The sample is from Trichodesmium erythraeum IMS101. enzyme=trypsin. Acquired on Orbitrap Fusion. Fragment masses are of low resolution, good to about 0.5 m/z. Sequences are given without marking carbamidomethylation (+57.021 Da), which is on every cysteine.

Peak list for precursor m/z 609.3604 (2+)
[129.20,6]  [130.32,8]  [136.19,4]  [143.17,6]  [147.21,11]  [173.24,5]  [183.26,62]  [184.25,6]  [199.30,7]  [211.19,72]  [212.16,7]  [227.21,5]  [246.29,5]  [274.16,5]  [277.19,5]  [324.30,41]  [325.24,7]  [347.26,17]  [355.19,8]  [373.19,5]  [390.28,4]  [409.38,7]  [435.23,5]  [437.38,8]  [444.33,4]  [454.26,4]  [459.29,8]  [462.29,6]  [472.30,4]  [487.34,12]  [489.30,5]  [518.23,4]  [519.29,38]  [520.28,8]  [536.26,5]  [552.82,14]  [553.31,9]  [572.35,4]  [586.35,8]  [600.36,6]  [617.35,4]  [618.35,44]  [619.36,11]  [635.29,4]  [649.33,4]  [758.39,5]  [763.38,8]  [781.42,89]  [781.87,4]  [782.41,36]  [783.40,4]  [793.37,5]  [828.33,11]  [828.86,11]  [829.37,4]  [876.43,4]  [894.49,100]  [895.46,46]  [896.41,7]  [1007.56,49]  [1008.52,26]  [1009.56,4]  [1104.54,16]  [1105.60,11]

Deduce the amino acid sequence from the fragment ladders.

With m/z 609.3604 and charge 2+, the precursor has a neutral mass of 1216.706 Da.

y ions in order from the C-terminus, measured from water plus a proton (19.018):
y1 147.21: +128.19 = K/Q
y2 246.29: +99.08 = V
y3 347.26: +100.97 = T
y4 462.29: +115.03 = D
y5 519.29: +57.00 = G
y6 618.35: +99.06 = V
y7 781.42: +163.07 = Y
y8 894.49: +113.07 = L/I
y9 1007.56: +113.07 = L/I
y10 1104.54: +96.98 = P
The last y ion falls 113.17 short of MH+, which corresponds to L/I

With a proton (1.007) as the starting point, the b ladder from the N-terminus reads:
b2 211.19: +210.18 = a mass that would fit L/I + P
b3 324.30: +113.11 = L/I
b4 437.38: +113.08 = L/I

Matched to IPLLYVGDTVK, 1216.707 Da calc. The steps do not tell L from I or K from Q, so the letters chosen there are not shown by the ladders.

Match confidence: 0.99
Assigned peaks:
129.20	y1-18
136.19	Y immonium
147.21	y1
183.26	a2
211.19	b2
246.29	y2
324.30	b3
347.26	y3
409.38	a4
437.38	b4
444.33	y4-18
462.29	y4
519.29	y5
520.28	y5 13C
552.82	y10(2+)
572.35	a5
618.35	y6
619.36	y6 13C
763.38	y7-18
781.42	y7
876.43	y8-18
894.49	y8
895.46	y8 13C
1007.56	y9
1008.52	y9 13C
1104.54	y10
1105.60	y10 13C